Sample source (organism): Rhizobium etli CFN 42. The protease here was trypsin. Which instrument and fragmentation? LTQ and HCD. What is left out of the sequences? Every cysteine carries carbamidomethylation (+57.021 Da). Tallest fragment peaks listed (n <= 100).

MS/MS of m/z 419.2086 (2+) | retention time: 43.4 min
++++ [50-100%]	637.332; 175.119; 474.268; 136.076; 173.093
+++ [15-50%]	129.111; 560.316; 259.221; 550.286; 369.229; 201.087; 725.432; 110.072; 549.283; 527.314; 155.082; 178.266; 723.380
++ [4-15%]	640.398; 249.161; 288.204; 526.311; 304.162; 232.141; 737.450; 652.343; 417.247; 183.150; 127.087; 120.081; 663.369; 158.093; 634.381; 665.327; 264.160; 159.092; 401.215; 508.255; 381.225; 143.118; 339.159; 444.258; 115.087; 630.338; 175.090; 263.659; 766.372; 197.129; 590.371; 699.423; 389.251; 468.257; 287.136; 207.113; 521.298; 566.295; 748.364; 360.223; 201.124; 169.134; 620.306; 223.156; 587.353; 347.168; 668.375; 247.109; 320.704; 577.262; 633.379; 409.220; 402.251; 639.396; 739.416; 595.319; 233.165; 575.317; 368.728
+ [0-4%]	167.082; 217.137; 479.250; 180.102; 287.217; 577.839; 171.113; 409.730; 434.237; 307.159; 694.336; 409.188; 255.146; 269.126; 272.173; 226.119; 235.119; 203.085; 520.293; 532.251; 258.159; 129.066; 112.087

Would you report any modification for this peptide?
Modifications to report: none.

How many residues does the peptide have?
Residues: 7.

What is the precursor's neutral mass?
The value is 836.403 Da, the product of (m/z − 1.00728) and 2.

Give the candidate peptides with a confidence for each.
AEYGIER (very strong, 99%)

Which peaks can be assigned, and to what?
637.332 (y5), 175.119 (y1), 474.268 (y4), 136.076 (imm. Y), 173.093 (a2), 201.087 (b2), 304.162 (y2), 417.247 (y3), 158.093 (y1-17), 766.372 (y6), 287.136 (y2-17), 748.364 (y6-18), 620.306 (y5-17), 112.087 (imm. R-17)

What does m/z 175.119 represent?
At m/z 175.119: y1, corresponding to the last residue (R), charge 1+.

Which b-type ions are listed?
b2.

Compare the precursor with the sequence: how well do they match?
Theoretical m/z 419.2087; mass error -0.2 ppm.

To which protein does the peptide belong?
Hypothetical conserved membrane protein (RHE_CH01840, Q2K953), residues 140 to 146.